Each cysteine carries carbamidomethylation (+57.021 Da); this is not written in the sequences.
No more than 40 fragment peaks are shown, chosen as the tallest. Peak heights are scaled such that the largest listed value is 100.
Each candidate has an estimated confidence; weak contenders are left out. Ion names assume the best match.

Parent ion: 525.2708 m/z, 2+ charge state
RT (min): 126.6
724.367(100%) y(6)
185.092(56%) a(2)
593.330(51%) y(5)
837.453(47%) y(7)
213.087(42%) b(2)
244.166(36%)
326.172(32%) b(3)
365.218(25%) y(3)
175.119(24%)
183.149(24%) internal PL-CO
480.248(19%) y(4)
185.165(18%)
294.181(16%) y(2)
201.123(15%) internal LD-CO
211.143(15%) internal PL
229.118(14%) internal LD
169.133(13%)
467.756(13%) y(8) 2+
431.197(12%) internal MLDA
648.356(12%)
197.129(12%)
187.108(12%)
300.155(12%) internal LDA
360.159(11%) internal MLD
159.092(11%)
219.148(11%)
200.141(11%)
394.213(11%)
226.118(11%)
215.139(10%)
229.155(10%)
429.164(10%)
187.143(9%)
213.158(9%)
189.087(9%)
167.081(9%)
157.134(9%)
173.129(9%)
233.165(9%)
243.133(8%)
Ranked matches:
* DPLMLDAFK (almost certain)
Theoretical neutral mass: 1048.5263 Da
Error: +0.7 ppm
Matched intensity: 64%
Cleavages seen: 7 of 8
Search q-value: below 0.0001
From protein: DNA polymerase I (polA, O67779)
Protein positions: 368-376
Organism: Aquifex aeolicus
Stretches of unproven order: F8-K9

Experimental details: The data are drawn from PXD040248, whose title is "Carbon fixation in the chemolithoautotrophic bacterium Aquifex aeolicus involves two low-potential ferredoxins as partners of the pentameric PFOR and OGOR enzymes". Sample: Aquifex aeolicus. The sample: strain: VF5; material: cells; medium: SME mineral medium with thiosulfate under H2/CO2; time: late exponential phase; extract: total protein extract (5% SDS), S-Trap digestion. Proteolytic enzyme: trypsin. Fragmentation was carried out by HCD, with Q Exactive as the instrument.